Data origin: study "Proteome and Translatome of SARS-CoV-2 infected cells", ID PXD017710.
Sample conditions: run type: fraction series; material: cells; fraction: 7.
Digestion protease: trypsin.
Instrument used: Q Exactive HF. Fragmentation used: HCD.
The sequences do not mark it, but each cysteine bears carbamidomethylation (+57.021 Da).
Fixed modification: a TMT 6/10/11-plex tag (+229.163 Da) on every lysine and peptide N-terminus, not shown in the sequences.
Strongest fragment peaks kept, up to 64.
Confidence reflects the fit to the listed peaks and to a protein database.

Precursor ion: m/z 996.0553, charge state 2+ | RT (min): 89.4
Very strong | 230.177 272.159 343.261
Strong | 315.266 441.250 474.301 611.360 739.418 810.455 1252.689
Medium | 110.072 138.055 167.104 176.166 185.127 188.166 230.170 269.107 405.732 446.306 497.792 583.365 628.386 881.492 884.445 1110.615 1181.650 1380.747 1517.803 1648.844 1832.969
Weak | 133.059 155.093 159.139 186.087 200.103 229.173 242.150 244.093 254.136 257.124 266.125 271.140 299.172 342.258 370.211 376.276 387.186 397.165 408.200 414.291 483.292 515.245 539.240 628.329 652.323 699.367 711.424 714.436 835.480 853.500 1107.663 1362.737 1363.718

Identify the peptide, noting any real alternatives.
{"LMHQAALLGGLIQDAPN": "almost certain, 99%"}

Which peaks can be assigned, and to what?
343.261 b1
474.301 b2
611.360 b3
739.418 b4
1252.689 y13
810.455 b5
881.492 b6
583.365 a3
230.170 whole tag
110.072 immonium H
1181.650 y12
884.445 y9
185.127 internal AL
1380.747 y14
1517.803 y15
446.306 a2
1110.615 y11
1648.844 y16
269.107 internal MH
1107.663 b8
1363.718 y14-NH3
266.125 internal HQ
242.150 internal IQ
397.165 internal MHQ
133.059 y1
408.200 internal HQAA
1362.737 y14-H2O
244.093 internal QD
200.103 internal QA
271.140 internal QAA

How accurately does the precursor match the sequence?
Since the calculated m/z is 996.0509, the error works out to +4.4 ppm.

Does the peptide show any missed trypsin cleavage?
No missed sites.